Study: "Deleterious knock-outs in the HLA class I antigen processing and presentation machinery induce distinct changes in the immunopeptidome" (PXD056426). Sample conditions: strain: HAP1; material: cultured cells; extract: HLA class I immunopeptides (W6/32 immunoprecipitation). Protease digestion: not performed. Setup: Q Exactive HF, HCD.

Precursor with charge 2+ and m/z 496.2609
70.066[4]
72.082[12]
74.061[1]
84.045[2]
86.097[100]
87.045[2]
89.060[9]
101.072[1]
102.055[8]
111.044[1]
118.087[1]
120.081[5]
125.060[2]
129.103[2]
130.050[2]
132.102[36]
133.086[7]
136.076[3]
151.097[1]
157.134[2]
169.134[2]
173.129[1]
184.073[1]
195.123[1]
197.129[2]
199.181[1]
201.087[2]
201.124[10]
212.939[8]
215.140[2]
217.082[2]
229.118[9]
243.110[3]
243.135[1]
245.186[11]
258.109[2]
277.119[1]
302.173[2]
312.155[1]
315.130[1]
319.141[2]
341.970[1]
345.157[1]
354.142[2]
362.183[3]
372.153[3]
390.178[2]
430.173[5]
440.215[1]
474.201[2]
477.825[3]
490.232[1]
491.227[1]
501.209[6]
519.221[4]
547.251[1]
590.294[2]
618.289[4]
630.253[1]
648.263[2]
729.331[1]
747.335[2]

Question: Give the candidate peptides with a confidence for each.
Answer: VEFGGGAELL (very strong)

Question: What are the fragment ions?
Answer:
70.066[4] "n/a"
72.082[12] "Imm-V"
74.061[1] "n/a"
84.045[2] "Imm-E-H2O"
86.097[100] "Imm-L/I"
87.045[2] "n/a"
89.060[9] "n/a"
101.072[1] "n/a"
102.055[8] "Imm-E"
111.044[1] "n/a"
118.087[1] "n/a"
120.081[5] "Imm-F"
125.060[2] "n/a"
129.103[2] "n/a"
130.050[2] "n/a"
132.102[36] "y(1)"
133.086[7] "n/a"
136.076[3] "n/a"
151.097[1] "n/a"
157.134[2] "n/a"
169.134[2] "n/a"
173.129[1] "n/a"
184.073[1] "n/a"
195.123[1] "n/a"
197.129[2] "n/a"
199.181[1] "n/a"
201.087[2] "internal AE"
201.124[10] "a(2)"
212.939[8] "n/a"
215.140[2] "internal EL-CO"
217.082[2] "n/a"
229.118[9] "b(2)"
243.110[3] "internal GGGA"
243.135[1] "internal EL"
245.186[11] "y(2)"
258.109[2] "internal GAE"
277.119[1] "internal EF"
302.173[2] "n/a"
312.155[1] "n/a"
315.130[1] "internal GGAE"
319.141[2] "internal FGGG"
341.970[1] "n/a"
345.157[1] "n/a"
354.142[2] "n/a"
362.183[3] "n/a"
372.153[3] "n/a"
390.178[2] "n/a"
430.173[5] "n/a"
440.215[1] "n/a"
474.201[2] "n/a"
477.825[3] "n/a"
490.232[1] "b(5)"
491.227[1] "n/a"
501.209[6] "n/a"
519.221[4] "n/a"
547.251[1] "b(6)"
590.294[2] "a(7)"
618.289[4] "b(7)"
630.253[1] "n/a"
648.263[2] "n/a"
729.331[1] "n/a"
747.335[2] "b(8)"